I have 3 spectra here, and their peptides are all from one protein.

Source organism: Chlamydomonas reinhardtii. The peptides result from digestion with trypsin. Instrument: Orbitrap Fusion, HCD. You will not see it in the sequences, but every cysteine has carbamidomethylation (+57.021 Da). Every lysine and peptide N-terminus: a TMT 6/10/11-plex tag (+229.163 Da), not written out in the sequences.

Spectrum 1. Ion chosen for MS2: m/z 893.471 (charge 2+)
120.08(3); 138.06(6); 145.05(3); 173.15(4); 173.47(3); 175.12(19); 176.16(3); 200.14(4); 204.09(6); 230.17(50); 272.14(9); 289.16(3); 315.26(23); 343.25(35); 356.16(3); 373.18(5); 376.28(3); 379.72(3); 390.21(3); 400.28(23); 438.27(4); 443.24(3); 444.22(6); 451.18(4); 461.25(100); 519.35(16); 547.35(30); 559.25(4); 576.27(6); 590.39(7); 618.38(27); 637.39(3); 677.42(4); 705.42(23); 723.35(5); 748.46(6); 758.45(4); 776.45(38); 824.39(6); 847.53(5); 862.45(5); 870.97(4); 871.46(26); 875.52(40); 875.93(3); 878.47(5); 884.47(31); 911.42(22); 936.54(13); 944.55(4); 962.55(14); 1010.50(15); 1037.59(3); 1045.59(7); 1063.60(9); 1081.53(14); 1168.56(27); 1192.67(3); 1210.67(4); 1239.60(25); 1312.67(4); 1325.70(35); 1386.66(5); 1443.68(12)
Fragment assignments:
175.12 y1 +R
289.16 y2 +N
390.21 y3 +T
461.25 y4 +A
576.27 y5 +D
723.35 y6 +F
824.39 y7 +T
911.42 y8 +S
1010.50 y9 +V
1081.53 y10 +A
1168.56 y11 +S
1239.60 y12 +A
1386.66 y13 +F
1443.68 y14 +G
343.25 b1 +L
400.28 b2 +G
547.35 b3 +F
618.38 b4 +A
705.42 b5 +S
776.45 b6 +A
875.52 b7 +V
962.55 b8 +S
1063.60 b9 +T
1210.67 b10 +F
1325.70 b11 +D
272.14 y2-NH3
373.18 y3-NH3
443.24 y4-H2O
444.22 y4-NH3
559.25 y5-NH3
758.45 b6-H2O
944.55 b8-H2O
1045.59 b9-H2O
315.26 a1
519.35 a3
590.39 a4
677.42 a5
748.46 a6
884.47 precursor-H2O^2
451.18 internal-STFD
120.08 F immonium
230.17 tag ion
Potential peptides:
1) LGFASAVSTFDATNR | very high

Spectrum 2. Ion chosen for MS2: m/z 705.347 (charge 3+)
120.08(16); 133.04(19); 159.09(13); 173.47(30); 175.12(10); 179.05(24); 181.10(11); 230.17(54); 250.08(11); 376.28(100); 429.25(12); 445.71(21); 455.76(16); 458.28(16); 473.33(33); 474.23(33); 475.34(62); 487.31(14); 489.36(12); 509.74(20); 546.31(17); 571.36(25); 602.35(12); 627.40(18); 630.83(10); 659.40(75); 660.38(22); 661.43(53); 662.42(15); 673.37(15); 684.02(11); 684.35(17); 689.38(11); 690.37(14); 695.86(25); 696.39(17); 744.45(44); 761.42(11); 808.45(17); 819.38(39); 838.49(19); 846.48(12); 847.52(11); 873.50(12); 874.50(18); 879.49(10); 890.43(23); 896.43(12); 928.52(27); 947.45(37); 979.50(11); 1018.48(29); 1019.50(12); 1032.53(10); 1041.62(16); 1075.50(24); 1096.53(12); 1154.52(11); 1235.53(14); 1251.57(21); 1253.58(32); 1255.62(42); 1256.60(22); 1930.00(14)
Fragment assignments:
376.28 y1 +K
475.34 y2 +V
661.43 y3 +W
808.45 y4 +M(ox)
879.49 y5 +A
1096.53 y7 +GC
487.31 b3 +GSL
819.38 b6 +GCD
890.43 b7 +A
947.45 b8 +G
1018.48 b9 +A
1075.50 b10 +G
1235.53 b11 +C
133.04 C(cam) immonium
159.09 W immonium
230.17 tag ion
Potential peptides:
1) GSLGCDAGAGCAM(ox)WVK | very high

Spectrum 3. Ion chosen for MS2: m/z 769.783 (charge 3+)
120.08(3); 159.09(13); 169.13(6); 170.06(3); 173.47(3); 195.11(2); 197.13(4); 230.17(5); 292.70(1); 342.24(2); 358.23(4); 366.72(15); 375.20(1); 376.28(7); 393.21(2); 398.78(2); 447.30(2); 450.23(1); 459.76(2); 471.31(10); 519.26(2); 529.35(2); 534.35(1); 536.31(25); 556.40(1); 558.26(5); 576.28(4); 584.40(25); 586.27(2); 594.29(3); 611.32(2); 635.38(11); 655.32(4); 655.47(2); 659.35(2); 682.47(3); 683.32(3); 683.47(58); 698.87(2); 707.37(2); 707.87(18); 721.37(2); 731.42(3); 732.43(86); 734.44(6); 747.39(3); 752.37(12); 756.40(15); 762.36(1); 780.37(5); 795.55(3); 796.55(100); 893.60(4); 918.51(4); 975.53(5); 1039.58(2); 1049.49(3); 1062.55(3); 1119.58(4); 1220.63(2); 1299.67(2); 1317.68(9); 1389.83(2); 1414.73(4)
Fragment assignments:
376.28 y1 +K
536.31 y2 +C
635.38 y3 +V
732.43 y4 +P
366.72 y4^2
918.51 y5 +W
459.76 y5^2
975.53 y6 +G
1062.55 y7 +S
1119.58 y8 +G
1220.63 y9 +T
1317.68 y10 +P
659.35 y10^2
1414.73 y11 +P
707.87 y11^2
756.40 y12^2 +P
358.23 b1 +Q
471.31 b2 +L
584.40 b3 +L
683.47 b4 +V
796.55 b5 +L
893.60 b6 +P
1389.83 b12
1299.67 y10-H2O
698.87 y11-H2O^2
747.39 y12-H2O^2
556.40 a3
655.47 a4
169.13 internal-PV-CO
195.11 internal-PP
197.13 internal-PV
393.21 internal-PPPT
450.23 internal-PPPTG
159.09 W immonium
230.17 tag ion
Potential peptides:
1) QLLVLPPPTGSGWPVCK | very high

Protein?
Peptidase M11 gametolysin domain-containing protein (CHLRE_05g232600v5, A0A2K3DRV8).

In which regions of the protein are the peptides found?
QLLVLPPPTGSGWPVCK (265-281), GSLGCDAGAGCAMWVK (287-302), LGFASAVSTFDATNR (363-377).

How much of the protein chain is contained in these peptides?
The peptides include 48 of the 554 residues of the protein (9%).